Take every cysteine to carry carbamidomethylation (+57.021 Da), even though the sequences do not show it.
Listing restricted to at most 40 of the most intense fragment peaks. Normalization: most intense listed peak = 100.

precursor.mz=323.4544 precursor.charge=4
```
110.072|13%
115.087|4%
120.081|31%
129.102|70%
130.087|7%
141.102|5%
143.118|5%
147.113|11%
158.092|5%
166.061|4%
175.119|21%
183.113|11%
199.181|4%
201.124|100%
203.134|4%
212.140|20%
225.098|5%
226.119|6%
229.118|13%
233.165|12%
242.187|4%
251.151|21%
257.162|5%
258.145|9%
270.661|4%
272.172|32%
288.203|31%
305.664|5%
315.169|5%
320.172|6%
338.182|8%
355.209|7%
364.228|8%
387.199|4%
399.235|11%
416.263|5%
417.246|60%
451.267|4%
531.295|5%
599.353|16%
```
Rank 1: LHSILKPQVQK
Confidence: 99%
Lower-ranked matches: none
Elemental formula: C59H103N17O15
Intensity explained: 30%
Bonds covered: 6 of 10
Observed mass: 1289.788 Da
Fragment matches: imm. H (110.072), y_1-H2O (129.102), y_1-NH3 (130.087), y_1 (147.113), b_2 (251.151), y_2-H2O (257.162), y_2-NH3 (258.145), b_3-H2O (320.172), b_3 (338.182), y_6^2 (364.228), b_4 (451.267), y_5 (599.353)

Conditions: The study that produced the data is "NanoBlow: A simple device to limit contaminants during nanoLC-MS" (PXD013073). Organism(s): Mus musculus. The study tests a simple gas-curtain device (NanoBlow) that keeps contaminant ions out of the mass spectrometer inlet during nanoLC-MS. A mouse brain tryptic digest was injected repeatedly at two peptide loads to follow contaminant build-up and peptide identifications over many injections. The sample: material: brain tryptic digest; dose: 100 ng peptide injected. The peptides result from digestion with trypsin. Fragmentation by HCD; spectra measured on Q Exactive.